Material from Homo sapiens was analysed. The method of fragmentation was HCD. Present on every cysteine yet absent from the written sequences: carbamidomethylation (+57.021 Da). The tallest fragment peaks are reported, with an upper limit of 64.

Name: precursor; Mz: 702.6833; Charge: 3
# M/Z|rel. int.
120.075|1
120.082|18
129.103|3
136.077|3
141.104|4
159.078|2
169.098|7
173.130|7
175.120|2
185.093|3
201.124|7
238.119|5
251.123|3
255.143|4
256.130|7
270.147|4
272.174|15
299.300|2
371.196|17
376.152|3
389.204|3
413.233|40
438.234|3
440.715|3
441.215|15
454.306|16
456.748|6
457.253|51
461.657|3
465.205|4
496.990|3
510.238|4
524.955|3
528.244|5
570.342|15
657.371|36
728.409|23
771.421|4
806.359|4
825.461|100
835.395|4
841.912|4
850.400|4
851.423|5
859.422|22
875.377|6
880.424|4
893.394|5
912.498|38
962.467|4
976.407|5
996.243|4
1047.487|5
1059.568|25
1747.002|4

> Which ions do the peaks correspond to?
825.46: y8
457.25: y4
413.23: y8(2+)
912.50: y9
657.37: y6
1059.57: y10
728.41: y7
859.42: y17(2+)
120.08: F immonium
371.20: b4-H2O
570.34: y5
441.22: internal PGTGQ
272.17: y2
173.13: a2
256.13: internal TPG
201.12: b2
169.10: internal PA
456.75: y9(2+)
1047.49: b11
238.12: internal TPG-H2O
528.24: internal PGTGQS
255.14: y2-NH3
141.10: internal PA-CO
270.15: b3-H2O
185.09: internal SP
389.20: b4
175.12: y1
159.08: internal GT

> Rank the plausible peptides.
VTSTPGTGQSMFSPASIGQPR
P(correct): 0.99

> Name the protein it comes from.
Nucleoporin NUP35 (NUP35, Q8NFH5), residues 126 to 146.

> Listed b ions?
b2, b4 and b11.

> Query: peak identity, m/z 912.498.
The ion y9 accounts for m/z 912.498: the last 9 residues (SPASIGQPR), charge 1+.

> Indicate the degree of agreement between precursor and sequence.
By calculation the m/z is 702.6810, which means an error of +3.3 ppm.